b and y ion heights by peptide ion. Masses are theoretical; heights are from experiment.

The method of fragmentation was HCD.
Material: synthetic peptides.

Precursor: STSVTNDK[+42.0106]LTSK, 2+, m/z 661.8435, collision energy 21
147.113[3%] (y1)
189.087[21%] (b2)
234.145[12%] (y2)
276.119[8%] (b3)
335.193[20%] (y3)
375.187[11%] (b4)
448.277[7%] (y4)
474.753[9%] (y8²⁺)
476.235[8%] (b5)
524.288[8%] (y9²⁺)
567.804[45%] (y10²⁺)
590.278[1%] (b6)
618.382[4%] (y5)
705.305[1%] (b7)
733.409[13%] (y6)
847.452[33%] (y7)
875.411[1%] (b8)
948.500[100%] (y8)
988.495[4%] (b9)
1047.568[18%] (y9)
1089.542[4%] (b10)
1134.600[33%] (y10)

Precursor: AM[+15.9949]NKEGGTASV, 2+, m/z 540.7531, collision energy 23
118.086[20%] (y1)
205.118[100%] (y2)
219.080[21%] (b2)
276.155[12%] (y3)
403.179[11%] (b8²⁺)
438.698[51%] (b9²⁺)
461.218[12%] (b4)
482.214[79%] (b10²⁺)
505.235[11%] (y10²⁺)
590.260[11%] (b5)
704.303[7%] (b7)
805.351[33%] (b8)
862.427[62%] (y9)
876.388[87%] (b9)
963.420[22%] (b10)

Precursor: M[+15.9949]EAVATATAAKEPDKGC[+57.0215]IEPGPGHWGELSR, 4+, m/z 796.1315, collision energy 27
277.085[50%] (b2)
348.122[71%] (b3)
447.191[29%] (b4)
518.228[7%] (b5)
519.759[7%] (y9²⁺)
561.299[7%] (y5)
596.797[86%] (y11²⁺)
664.651[14%] (y18³⁺)
747.378[14%] (y6)
791.360[7%] (b8)
826.386[14%] (y15²⁺)
831.404[14%] (y23³⁺)
855.083[21%] (y24³⁺)
888.766[43%] (y25³⁺)
890.433[7%] (y16²⁺)
912.445[100%] (y26³⁺)
945.468[64%] (y27³⁺)
969.147[43%] (y28³⁺)
995.466[7%] (b19²⁺)
996.473[29%] (y18²⁺)
1060.995[7%] (y19²⁺)
1192.586[29%] (y11)

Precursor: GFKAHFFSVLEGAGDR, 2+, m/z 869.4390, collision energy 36
175.119[45%] (y1)
205.097[3%] (b2)
333.192[4%] (b3)
347.167[4%] (y3)
404.229[42%] (b4)
475.226[45%] (y5)
541.288[16%] (b5)
604.269[15%] (y6)
667.828[12%] (y12²⁺)
688.357[11%] (b6)
717.353[25%] (y7)
767.394[3%] (y14²⁺)
816.421[14%] (y8)
903.453[43%] (y9)
1050.521[99%] (y10)
1197.590[100%] (y11)
1334.649[45%] (y12)
1405.686[17%] (y13)